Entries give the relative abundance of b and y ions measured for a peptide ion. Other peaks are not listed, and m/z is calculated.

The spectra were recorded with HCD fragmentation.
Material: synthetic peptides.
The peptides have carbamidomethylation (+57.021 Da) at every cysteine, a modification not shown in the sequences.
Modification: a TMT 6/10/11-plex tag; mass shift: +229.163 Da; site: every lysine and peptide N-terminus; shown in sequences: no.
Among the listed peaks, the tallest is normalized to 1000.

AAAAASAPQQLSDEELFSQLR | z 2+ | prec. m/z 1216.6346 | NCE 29
175.119 110 "y1+",
288.203 30 "y2+",
301.207 200 "b1+",
372.244 220 "b2+",
416.262 30 "y3+",
443.282 370 "b3+",
503.294 100 "y4+",
514.319 500 "b4+",
585.356 530 "b5+",
650.362 80 "y5+",
672.388 590 "b6+",
743.425 870 "b7+",
763.446 130 "y6+",
840.478 20 "b8+",
845.426 70 "y14++",
880.944 20 "y15++",
892.489 110 "y7+",
968.536 70 "b9+",
1021.531 410 "y8+",
1096.595 100 "b10+",
1136.558 70 "y9+",
1209.679 120 "b11+",
1223.590 200 "y10+",
1296.711 30 "b12+",
1336.674 130 "y11+",
1411.738 180 "b13+",
1464.733 70 "y12+",
1540.781 40 "b14+",
1592.792 40 "y13+",
1669.823 60 "b15+",
1689.844 1000 "y14+",
1760.881 220 "y15+",
1782.907 40 "b16+",
1847.913 250 "y16+",
1918.950 180 "y17+",
1929.976 40 "b17+",
1989.988 110 "y18+"

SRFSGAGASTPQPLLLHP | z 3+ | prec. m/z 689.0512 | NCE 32
116.071 30 "y1+",
253.130 190 "y2+",
366.214 30 "y3+",
457.777 20 "y8++",
482.264 30 "b8++",
525.780 60 "b9++",
576.304 260 "b10++",
624.830 10 "b11++",
651.364 80 "y13++",
688.860 1000 "b12++",
737.386 60 "b13++",
793.928 520 "b14++",
850.470 540 "b15++",
907.012 350 "b16++",
914.546 40 "y8+",
963.521 10 "b8+",
1050.553 10 "b9+",
1151.601 60 "b10+",
1376.712 40 "b12+"

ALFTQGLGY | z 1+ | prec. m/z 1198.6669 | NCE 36
182.081 10 "y1+",
239.103 40 "y2+",
301.207 910 "b1+",
414.291 1000 "b2+",
561.360 740 "b3+",
662.407 370 "b4+",
790.466 300 "b5+",
847.488 440 "b6+",
960.572 80 "b7+",
1017.593 40 "b8+"

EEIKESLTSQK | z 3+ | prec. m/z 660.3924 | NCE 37
359.213 500 "b1+",
376.276 773 "y1+",
479.802 341 "b4++",
488.255 977 "b2+",
504.334 409 "y2+",
544.324 841 "b5++",
587.840 977 "b6++",
591.366 909 "y3+",
601.339 318 "b3+",
644.382 705 "b7++",
689.919 341 "y8++",
692.414 1000 "y4+",
694.906 523 "b8++",
738.422 295 "b9++",
746.461 568 "y9++",
802.451 455 "b10++",
805.498 432 "y5+",
810.982 477 "y10++",
892.530 682 "y6+",
958.597 91 "b4+",
1021.573 432 "y7+",
1087.640 114 "b5+",
1174.672 114 "b6+",
1287.756 91 "b7+",
1388.804 68 "b8+"

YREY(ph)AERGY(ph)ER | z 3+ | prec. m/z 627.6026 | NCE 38
175.119 1000 "y1+",
275.171 210 "b2++",
304.162 80 "y2+",
339.692 210 "b3++",
380.661 370 "y5++",
393.234 130 "b1+",
445.182 40 "y6++",
461.207 110 "b4++",
480.700 70 "y7++",
496.726 70 "b5++",
547.191 30 "y3+",
549.335 120 "b2+",
561.247 160 "b6++",
602.215 280 "y8++",
604.213 560 "y4+",
639.297 180 "b7++",
666.737 40 "y9++",
667.808 20 "b8++",
678.377 90 "b3+",
760.314 70 "y5+",
789.323 40 "b9++",
853.844 160 "b10++",
1121.487 40 "b6+"

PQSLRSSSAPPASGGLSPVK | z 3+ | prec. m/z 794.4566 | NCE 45
286.702 60 "y3++",
376.276 1000 "y1+",
406.253 50 "b5++",
415.271 90 "y6++",
455.282 140 "b2+",
475.344 180 "y2+",
493.285 30 "b7++",
536.801 160 "b8++",
542.314 180 "b3+",
572.320 80 "b9++",
572.397 680 "y3+",
619.869 30 "y11++",
620.846 220 "b10++",
655.398 150 "b4+",
659.429 290 "y4+",
669.372 60 "b11++",
704.891 40 "b12++",
748.407 50 "b13++",
772.513 30 "y5+",
776.918 60 "b14++",
805.428 130 "b15++",
811.499 40 "b5+",
829.534 60 "y6+",
886.556 70 "y7+",
973.588 90 "y8+",
1044.625 160 "y9+",
1072.595 90 "b8+",
1141.678 60 "y10+",
1143.632 120 "b9+"

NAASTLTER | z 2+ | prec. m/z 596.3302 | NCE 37
175.119 1000 "y1+",
304.162 60 "y2+",
344.213 330 "b1+",
405.209 50 "y3+",
415.250 330 "b2+",
486.287 330 "b3+",
518.293 60 "y4+",
573.319 340 "b4+",
619.341 40 "y5+",
674.367 720 "b5+",
706.373 150 "y6+",
777.410 200 "y7+",
787.451 380 "b6+",
848.447 290 "y8+",
888.499 150 "b7+",
1017.541 330 "b8+"

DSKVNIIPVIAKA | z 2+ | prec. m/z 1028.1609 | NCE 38
345.197 250 "b1+",
432.229 90 "b2+",
447.313 410 "y2+",
518.350 450 "y3+",
558.345 390 "b6++",
614.887 400 "b7++",
631.434 280 "y4+",
663.413 60 "b8++",
712.948 70 "b9++",
730.502 30 "y5+",
789.487 390 "b3+",
827.555 1000 "y6+",
856.066 190 "y12++",
888.555 230 "b4+",
940.639 160 "y7+",
983.637 70 "b12++",
1002.598 910 "b5+",
1053.723 40 "y8+",
1115.682 640 "b6+",
1167.766 70 "y9+",
1228.767 430 "b7+",
1424.888 60 "b9+"

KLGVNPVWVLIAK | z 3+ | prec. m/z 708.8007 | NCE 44
294.218 20 "b1++",
350.760 20 "b2++",
376.276 220 "y1+",
379.270 120 "b3++",
428.805 120 "b4++",
447.313 350 "y2+",
485.826 1000 "b5++",
534.352 350 "b6++",
560.397 240 "y3+",
583.887 370 "b7++",
587.428 50 "b1+",
673.481 200 "y4+",
676.926 70 "b8++",
700.512 20 "b2+",
726.461 20 "b9++",
757.534 40 "b3+",
772.549 90 "y5+",
856.602 40 "b4+",
958.629 60 "y6+",
970.645 100 "b5+",
1166.766 20 "b7+"

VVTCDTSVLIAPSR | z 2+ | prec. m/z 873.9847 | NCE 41
175.119 390 "y1+",
262.151 30 "y2+",
329.239 1000 "b1+",
359.204 350 "y3+",
428.307 460 "b2+",
430.241 310 "y4+",
529.355 180 "b3+",
543.325 130 "y5+",
656.409 120 "y6+",
689.385 90 "b4+",
755.477 80 "y7+",
804.412 350 "b5+",
842.509 110 "y8+",
905.460 130 "b6+",
943.557 540 "y9+",
992.492 330 "b7+",
1058.584 70 "y10+",
1091.560 170 "b8+",
1204.645 120 "b9+",
1218.615 80 "y11+",
1317.729 20 "b10+",
1319.662 160 "y12+",
1418.731 160 "y13+"

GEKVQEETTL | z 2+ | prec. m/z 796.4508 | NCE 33
233.150 80 "y2+",
287.192 20 "b1+",
334.197 20 "y3+",
416.234 80 "b2+",
500.813 240 "b5++",
565.335 400 "b6++",
629.856 930 "b7++",
680.380 1000 "b8++",
730.904 710 "b9++",
773.492 50 "b3+",
872.561 60 "b4+",
1000.619 50 "b5+",
1129.662 40 "b6+",
1176.667 30 "y8+",
1258.704 50 "b7+",
1305.710 10 "y9+",
1359.752 20 "b8+"

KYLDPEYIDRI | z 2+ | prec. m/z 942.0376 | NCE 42
288.203 460 "y2+",
403.230 60 "y3+",
516.314 20 "y4+",
538.331 20 "b5++",
567.295 20 "y9++",
587.428 240 "b1+",
602.853 130 "b6++",
679.377 150 "y5+",
684.384 50 "b7++",
750.491 130 "b2+",
798.440 30 "b9++",
863.576 80 "b3+",
905.473 1000 "y7+",
978.602 530 "b4+",
1204.698 40 "b6+"